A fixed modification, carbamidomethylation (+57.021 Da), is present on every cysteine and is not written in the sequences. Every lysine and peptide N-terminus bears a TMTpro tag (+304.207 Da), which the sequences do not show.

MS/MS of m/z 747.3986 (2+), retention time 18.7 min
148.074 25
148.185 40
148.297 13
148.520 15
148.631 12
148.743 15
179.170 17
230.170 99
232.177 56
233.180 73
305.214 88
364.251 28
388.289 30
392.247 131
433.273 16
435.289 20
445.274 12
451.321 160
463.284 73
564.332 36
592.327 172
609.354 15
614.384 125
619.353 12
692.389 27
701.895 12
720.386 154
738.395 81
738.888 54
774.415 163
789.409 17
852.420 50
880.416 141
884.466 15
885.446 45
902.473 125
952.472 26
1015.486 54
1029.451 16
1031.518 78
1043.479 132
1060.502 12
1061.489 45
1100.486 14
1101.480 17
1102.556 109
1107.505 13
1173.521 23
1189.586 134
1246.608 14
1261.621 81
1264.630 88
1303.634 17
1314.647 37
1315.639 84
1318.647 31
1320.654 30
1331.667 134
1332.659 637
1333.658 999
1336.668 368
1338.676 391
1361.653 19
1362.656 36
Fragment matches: y1 = 451.321, y2 = 614.384, y3 = 774.415, y4 = 902.473, y5 = 1031.518, y6 = 1102.556, b1 = 392.247, b2 = 463.284, b3 = 592.327, b4 = 720.386, b5 = 880.416, b6 = 1043.479, y4-H2O = 884.466, y4-NH3 = 885.446, b2-H2O = 445.274, a1 = 364.251, a2 = 435.289, a3 = 564.332, a4 = 692.389, a5 = 852.420, a6 = 1015.486, precursor-H2O++ = 738.395, precursor-NH3++ = 738.888, whole tag = 305.214
Sequence: SAEQCYK (prob. 0.99)
PTMs: only the fixed ones | Calculated mass: 1492.7841 Da | Precursor mass error: -1.0 ppm | Matched intensity: 36% | Backbone bonds with an ion: 6 of 6 | Organism: Mus musculus | Measured neutral mass: 1492.783 Da

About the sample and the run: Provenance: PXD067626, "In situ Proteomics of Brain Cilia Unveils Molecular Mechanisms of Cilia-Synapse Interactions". Sample from Mus musculus. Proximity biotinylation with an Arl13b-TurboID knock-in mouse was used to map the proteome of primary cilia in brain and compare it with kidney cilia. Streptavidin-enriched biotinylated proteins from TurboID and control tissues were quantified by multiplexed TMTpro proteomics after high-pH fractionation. Experimental condition: extract: streptavidin-enriched biotinylated proteins; fraction: fraction 5. Proteolytic enzyme: trypsin. Spectra were acquired by HCD fragmentation.